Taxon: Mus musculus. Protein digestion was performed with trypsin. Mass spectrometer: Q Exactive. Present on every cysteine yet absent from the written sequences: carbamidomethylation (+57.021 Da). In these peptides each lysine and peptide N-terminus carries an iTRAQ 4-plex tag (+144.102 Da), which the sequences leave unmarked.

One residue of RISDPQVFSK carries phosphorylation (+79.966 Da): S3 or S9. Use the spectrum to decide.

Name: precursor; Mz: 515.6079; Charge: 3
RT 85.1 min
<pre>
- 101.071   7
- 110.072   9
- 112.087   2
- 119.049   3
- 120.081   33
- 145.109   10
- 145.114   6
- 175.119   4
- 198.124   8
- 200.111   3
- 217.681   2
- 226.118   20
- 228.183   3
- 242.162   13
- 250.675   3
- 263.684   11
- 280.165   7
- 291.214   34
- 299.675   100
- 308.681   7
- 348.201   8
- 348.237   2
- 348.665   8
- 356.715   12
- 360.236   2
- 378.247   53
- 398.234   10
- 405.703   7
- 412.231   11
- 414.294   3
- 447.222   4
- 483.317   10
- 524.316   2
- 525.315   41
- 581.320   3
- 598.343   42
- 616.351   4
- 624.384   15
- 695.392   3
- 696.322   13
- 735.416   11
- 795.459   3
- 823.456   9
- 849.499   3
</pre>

The site turns out to be S3: RIS(ph)DPQVFSK. S3, not S9, is consistent with y2 at 378.247, y3 at 525.315 and y4 at 624.384.

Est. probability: 0.99
Annotated peaks: y1 = 291.21, y2 = 378.25, y3 = 525.32, y4 = 624.38, y6 = 849.50, b2 = 414.29, b4 = 696.32, b4^2 = 348.67, y2-18 = 360.24, y5-17 = 735.42, b3-98 = 483.32, b3-98^2 = 242.16, b4-98 = 598.34, b4-98^2 = 299.68, b5-98 = 695.39, b5-98^2 = 348.20, b6-98 = 823.46, b6-98^2 = 412.23, internal PQ-28 = 198.12, internal PQ = 226.12, Imm-Q = 101.07, Imm-R-17 = 112.09, Imm-F = 120.08, cleaved tag = 145.11